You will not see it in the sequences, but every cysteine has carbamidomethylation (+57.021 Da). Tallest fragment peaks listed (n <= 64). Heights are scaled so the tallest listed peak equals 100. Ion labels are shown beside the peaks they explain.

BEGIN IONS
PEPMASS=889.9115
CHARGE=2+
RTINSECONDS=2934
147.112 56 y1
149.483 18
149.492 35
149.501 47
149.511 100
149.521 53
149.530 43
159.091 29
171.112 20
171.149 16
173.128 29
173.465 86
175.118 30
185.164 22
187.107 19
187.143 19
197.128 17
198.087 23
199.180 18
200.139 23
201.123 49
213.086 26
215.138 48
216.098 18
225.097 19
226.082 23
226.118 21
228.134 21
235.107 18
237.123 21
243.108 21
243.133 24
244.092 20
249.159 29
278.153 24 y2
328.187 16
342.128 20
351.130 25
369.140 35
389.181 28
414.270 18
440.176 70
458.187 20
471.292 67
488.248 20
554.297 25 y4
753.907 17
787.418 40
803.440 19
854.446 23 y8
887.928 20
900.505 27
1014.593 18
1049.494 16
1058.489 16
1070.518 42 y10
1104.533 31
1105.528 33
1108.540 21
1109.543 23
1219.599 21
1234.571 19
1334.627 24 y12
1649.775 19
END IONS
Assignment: SDLETYSEGSGVIYMK (0.85); or something else (0.15)
Elemental formula: C77H119N17O29S; Theoretical neutral mass: 1777.8080 Da; Explained intensity: 10%; Bond coverage: 6 of 15; Measured neutral mass: 1777.808 Da; Residues whose order the peaks leave open: S1-E4, T5-Y6, S7-E8, G9-V12, I13-Y14

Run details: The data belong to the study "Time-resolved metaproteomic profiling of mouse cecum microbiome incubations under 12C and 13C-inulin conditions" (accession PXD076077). Enzymatic digestion was performed using trypsin. Mass spectrometer Orbitrap Fusion, fragmentation HCD.